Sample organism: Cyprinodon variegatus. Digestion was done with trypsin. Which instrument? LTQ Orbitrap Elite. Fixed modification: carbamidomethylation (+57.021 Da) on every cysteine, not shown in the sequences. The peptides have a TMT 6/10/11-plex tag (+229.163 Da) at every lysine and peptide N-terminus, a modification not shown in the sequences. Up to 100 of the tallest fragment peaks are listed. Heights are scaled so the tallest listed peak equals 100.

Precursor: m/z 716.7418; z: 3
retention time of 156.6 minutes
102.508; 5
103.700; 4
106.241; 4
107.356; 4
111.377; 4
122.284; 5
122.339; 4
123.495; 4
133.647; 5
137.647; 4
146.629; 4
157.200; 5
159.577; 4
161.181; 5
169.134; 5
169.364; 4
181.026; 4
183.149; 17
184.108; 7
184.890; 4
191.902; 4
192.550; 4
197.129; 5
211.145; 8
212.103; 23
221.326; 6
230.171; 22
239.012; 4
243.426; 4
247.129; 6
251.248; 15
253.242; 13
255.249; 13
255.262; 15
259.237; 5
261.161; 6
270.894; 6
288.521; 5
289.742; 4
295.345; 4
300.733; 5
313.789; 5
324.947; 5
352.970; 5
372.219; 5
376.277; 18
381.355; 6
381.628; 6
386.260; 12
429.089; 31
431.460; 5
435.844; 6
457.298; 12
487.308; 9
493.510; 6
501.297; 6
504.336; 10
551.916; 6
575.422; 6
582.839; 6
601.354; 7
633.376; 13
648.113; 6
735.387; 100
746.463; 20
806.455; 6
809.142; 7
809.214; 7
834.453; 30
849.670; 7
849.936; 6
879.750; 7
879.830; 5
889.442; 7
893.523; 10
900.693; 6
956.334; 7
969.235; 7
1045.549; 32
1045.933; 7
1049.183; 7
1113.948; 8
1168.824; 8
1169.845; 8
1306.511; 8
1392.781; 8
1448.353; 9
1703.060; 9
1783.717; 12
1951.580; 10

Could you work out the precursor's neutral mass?
Applying (m/z − 1.00728) × 3 yields 2147.204 Da.

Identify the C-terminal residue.
Lysine (K).

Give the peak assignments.
376.277 = y1 | 504.336 = y2 | 633.376 = y3 | 746.463 = y4 | 893.523 = y5 | 386.260 = b2 | 457.298 = b3 | 735.387 = b5 | 834.453 = b6 | 1045.549 = b8 | 487.308 = y2-NH3 | 806.455 = a6 | 230.171 = whole tag

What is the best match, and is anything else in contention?
#1 GVAYDVPNPLFLEQK | 0.99